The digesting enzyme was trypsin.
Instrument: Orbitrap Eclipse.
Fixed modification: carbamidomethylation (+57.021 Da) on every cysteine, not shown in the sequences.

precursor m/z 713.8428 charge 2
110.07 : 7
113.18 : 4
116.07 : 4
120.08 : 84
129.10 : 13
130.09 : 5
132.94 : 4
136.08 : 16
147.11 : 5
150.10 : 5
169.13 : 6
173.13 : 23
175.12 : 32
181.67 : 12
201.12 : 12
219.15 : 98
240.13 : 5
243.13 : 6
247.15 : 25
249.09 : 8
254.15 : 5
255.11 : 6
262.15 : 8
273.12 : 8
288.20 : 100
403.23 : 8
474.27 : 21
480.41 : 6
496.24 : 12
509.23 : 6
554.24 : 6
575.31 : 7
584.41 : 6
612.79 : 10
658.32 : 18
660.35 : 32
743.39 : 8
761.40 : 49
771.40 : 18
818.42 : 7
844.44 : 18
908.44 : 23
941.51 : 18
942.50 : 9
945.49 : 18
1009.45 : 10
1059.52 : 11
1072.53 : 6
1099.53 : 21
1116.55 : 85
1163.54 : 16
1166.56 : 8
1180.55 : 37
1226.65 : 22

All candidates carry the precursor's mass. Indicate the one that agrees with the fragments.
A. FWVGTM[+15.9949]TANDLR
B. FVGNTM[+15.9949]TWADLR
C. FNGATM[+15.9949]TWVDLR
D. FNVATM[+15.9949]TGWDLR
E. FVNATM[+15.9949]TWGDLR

Answer: B
Matched b and y ions: 3 for A, 9 for B, 3 for C, 3 for D and 5 for E.

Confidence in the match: 0.99
Assignments:
120.08 imm F
175.12 y1
219.15 a2
247.15 b2
249.09 TM[+15.9949] internal
255.11 GNT-H2O internal
273.12 GNT internal
288.20 y2
403.23 y3
474.27 y4
496.24 y8-H2O++
660.35 y5
743.39 y6-H2O
761.40 y6
844.44 y7-CH4SO
908.44 y7
945.49 y8-CH4SO
1059.52 y9-CH4SO
1116.55 y10-CH4SO
1180.55 y10